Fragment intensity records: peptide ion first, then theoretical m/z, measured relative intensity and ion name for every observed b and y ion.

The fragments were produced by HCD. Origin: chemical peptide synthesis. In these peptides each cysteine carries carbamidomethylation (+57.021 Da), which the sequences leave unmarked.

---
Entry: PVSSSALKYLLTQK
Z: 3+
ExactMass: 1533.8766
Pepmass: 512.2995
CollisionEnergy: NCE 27
masses: [147.113, 197.128, 284.160, 376.219, 447.276, 467.256, 489.303, 523.798, 529.262, 582.853, 602.387, 626.369, 642.346, 669.885, 719.419, 765.451, 893.545]
heights: [10, 21, 5, 6, 6, 4, 8, 4, 8, 3, 11, 8, 7, 100, 40, 24, 5]
annotation: ["y1", "b2", "b3", "y3", "y7²⁺", "b9²⁺", "y4", "b10²⁺", "b6", "y10²⁺", "y5", "y11²⁺", "b7", "y12²⁺", "y13²⁺", "y6", "y7"]

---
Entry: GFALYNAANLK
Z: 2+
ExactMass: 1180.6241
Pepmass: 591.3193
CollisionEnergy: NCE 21
masses: [147.113, 205.097, 260.197, 276.134, 374.240, 389.218, 397.214, 445.277, 453.756, 489.274, 516.314, 552.282, 562.809, 630.357, 666.325, 737.362, 793.420, 808.399, 906.504, 922.442, 977.541, 1035.526]
heights: [5, 37, 6, 90, 11, 34, 3, 13, 11, 28, 12, 13, 3, 45, 2, 2, 100, 2, 33, 1, 26, 2]
annotation: ["y1", "b2", "y2", "b3", "y3", "b4", "y7²⁺", "y4", "y8²⁺", "y9²⁺", "y5", "b5", "y10²⁺", "y6", "b6", "b7", "y7", "b8", "y8", "b9", "y9", "b10"]

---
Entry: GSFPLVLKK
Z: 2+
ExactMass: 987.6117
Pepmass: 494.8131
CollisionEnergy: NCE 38
masses: [145.061, 147.113, 275.208, 292.129, 300.726, 349.252, 388.292, 389.182, 422.786, 487.360, 502.266, 600.444, 697.497, 844.565]
heights: [9, 20, 41, 1, 1, 45, 40, 2, 4, 42, 1, 37, 100, 6]
annotation: ["b2", "y1", "y2", "b3", "y5²⁺", "y6²⁺", "y3", "b4", "y7²⁺", "y4", "b5", "y5", "y6", "y7"]

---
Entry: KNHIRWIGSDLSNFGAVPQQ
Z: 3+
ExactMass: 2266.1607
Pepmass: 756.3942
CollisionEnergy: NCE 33
masses: [147.076, 243.145, 275.135, 372.188, 380.204, 471.256, 493.288, 604.320, 649.389, 660.862, 704.378, 761.400, 834.934, 863.445, 898.963, 948.497, 1061.053, 1207.633]
heights: [45, 3, 10, 100, 2, 3, 3, 7, 2, 5, 4, 15, 10, 24, 36, 20, 2, 4]
annotation: ["y1", "b2", "y2", "y3", "b3", "y4", "b4", "b10²⁺", "b5", "b11²⁺", "b12²⁺", "b13²⁺", "b14²⁺", "b15²⁺", "b16²⁺", "b17²⁺", "b19²⁺", "b10"]

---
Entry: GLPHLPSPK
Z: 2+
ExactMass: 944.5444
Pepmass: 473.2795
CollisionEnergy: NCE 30
masses: [147.113, 171.113, 244.166, 268.166, 331.198, 339.700, 388.227, 405.224, 428.250, 518.309, 541.334, 678.393, 702.393, 775.446]
heights: [16, 8, 11, 1, 2, 13, 100, 2, 16, 4, 15, 7, 4, 23]
annotation: ["y1", "b2", "y2", "b3", "y3", "y6²⁺", "y7²⁺", "b4", "y4", "b5", "y5", "y6", "b7", "y7"]

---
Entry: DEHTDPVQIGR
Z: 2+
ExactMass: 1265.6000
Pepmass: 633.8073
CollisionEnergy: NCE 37
masses: [175.119, 232.140, 245.077, 335.206, 345.224, 382.136, 473.283, 483.183, 511.773, 572.352, 576.294, 598.210, 669.404, 695.263, 784.431, 794.332, 885.479, 922.390, 1022.538]
heights: [6, 6, 1, 1, 4, 15, 5, 4, 5, 2, 1, 6, 100, 1, 13, 1, 18, 1, 1]
annotation: ["y1", "y2", "b2", "y6²⁺", "y3", "b3", "y4", "b4", "y9²⁺", "y5", "y10²⁺", "b5", "y6", "b6", "y7", "b7", "y8", "b8", "y9"]

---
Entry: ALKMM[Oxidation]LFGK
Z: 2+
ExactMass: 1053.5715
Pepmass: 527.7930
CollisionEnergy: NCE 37
masses: [147.113, 185.128, 204.134, 296.153, 313.223, 351.203, 435.732, 444.264, 464.287, 492.274, 591.299, 611.322, 704.383, 742.363, 851.452, 870.458, 983.542]
heights: [49, 30, 100, 4, 5, 77, 61, 18, 37, 25, 14, 30, 14, 92, 2, 52, 2]
annotation: ["y1", "b2", "y2", "b5²⁺", "b3", "y3", "y7²⁺", "b4", "y4", "y8²⁺", "b5", "y5", "b6", "y6", "b7", "y7", "y8"]

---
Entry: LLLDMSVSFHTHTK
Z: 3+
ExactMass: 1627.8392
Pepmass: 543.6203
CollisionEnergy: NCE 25
masses: [147.113, 227.175, 248.160, 385.219, 429.217, 455.286, 478.751, 522.267, 587.787, 623.326, 645.301, 701.843, 758.385, 770.394, 857.426, 1043.527]
heights: [1, 27, 2, 1, 2, 1, 1, 4, 17, 2, 28, 100, 19, 2, 11, 2]
annotation: ["y1", "b2", "y2", "y3", "y7²⁺", "b4", "y8²⁺", "y9²⁺", "y10²⁺", "y5", "y11²⁺", "y12²⁺", "y13²⁺", "y6", "y7", "y9"]

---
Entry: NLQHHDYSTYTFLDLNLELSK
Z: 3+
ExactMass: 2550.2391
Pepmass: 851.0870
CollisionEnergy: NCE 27
masses: [147.113, 228.134, 234.145, 347.229, 356.193, 373.172, 454.704, 476.271, 493.252, 498.220, 548.744, 589.356, 596.335, 630.276, 646.858, 680.799, 703.398, 728.390, 745.338, 754.334, 810.876, 816.483, 868.389, 908.401, 924.931, 931.509, 981.953, 995.433, 1038.495, 1044.594, 1096.481, 1098.534, 1103.016, 1162.563, 1191.662, 1259.544, 1292.710, 1360.592, 1455.773]
heights: [7, 7, 16, 13, 2, 5, 15, 14, 3, 8, 28, 9, 6, 27, 3, 54, 29, 2, 47, 25, 12, 32, 25, 13, 4, 100, 6, 9, 6, 71, 6, 4, 3, 2, 41, 6, 36, 5, 8]
annotation: ["y1", "b2", "y2", "y3", "b3", "b6²⁺", "b7²⁺", "y4", "b4", "b8²⁺", "b9²⁺", "y5", "y10²⁺", "b10²⁺", "y11²⁺", "b11²⁺", "y6", "y12²⁺", "b6", "b12²⁺", "b13²⁺", "y7", "b14²⁺", "b7", "b15²⁺", "y8", "b16²⁺", "b8", "b17²⁺", "y9", "b9", "y18²⁺", "b18²⁺", "y19²⁺", "y10", "b10", "y11", "b11", "y12"]

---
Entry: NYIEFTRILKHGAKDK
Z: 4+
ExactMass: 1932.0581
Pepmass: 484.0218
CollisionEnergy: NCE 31
masses: [147.113, 262.140, 278.114, 328.180, 422.926, 461.272, 471.949, 514.963, 518.293, 552.658, 607.012, 633.886, 655.352, 707.420, 771.941]
heights: [60, 6, 13, 36, 8, 7, 31, 100, 22, 74, 13, 9, 20, 22, 23]
annotation: ["y1", "y2", "b2", "y6²⁺", "y11³⁺", "y4", "y12³⁺", "y13³⁺", "y5", "y14³⁺", "y15³⁺", "y11²⁺", "y6", "y12²⁺", "y13²⁺"]

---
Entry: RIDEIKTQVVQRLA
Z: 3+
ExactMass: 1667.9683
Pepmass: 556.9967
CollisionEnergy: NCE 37
masses: [203.139, 270.192, 293.687, 359.240, 385.219, 428.748, 487.299, 492.777, 514.262, 521.822, 542.311, 586.367, 627.346, 685.436, 755.441, 813.494, 856.489, 914.542, 984.547, 1042.637]
heights: [3, 3, 2, 11, 40, 21, 33, 5, 100, 4, 4, 79, 58, 72, 46, 40, 2, 40, 1, 4]
annotation: ["y2", "b2", "y5²⁺", "y3", "b3", "b7²⁺", "y4", "b8²⁺", "b4", "y9²⁺", "b9²⁺", "y5", "b5", "y6", "b6", "y7", "b7", "y8", "b8", "y9"]

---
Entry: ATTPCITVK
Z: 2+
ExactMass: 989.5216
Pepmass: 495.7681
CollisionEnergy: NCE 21
masses: [147.113, 173.092, 246.181, 274.140, 310.675, 347.229, 359.202, 409.726, 460.250, 460.313, 620.344, 644.307, 717.396, 818.444, 844.423, 919.492]
heights: [3, 19, 1, 2, 1, 3, 35, 66, 3, 1, 3, 1, 100, 40, 1, 1]
annotation: ["y1", "b2", "y2", "b3", "y5²⁺", "y3", "y6²⁺", "y7²⁺", "y8²⁺", "y4", "y5", "b6", "y6", "y7", "b8", "y8"]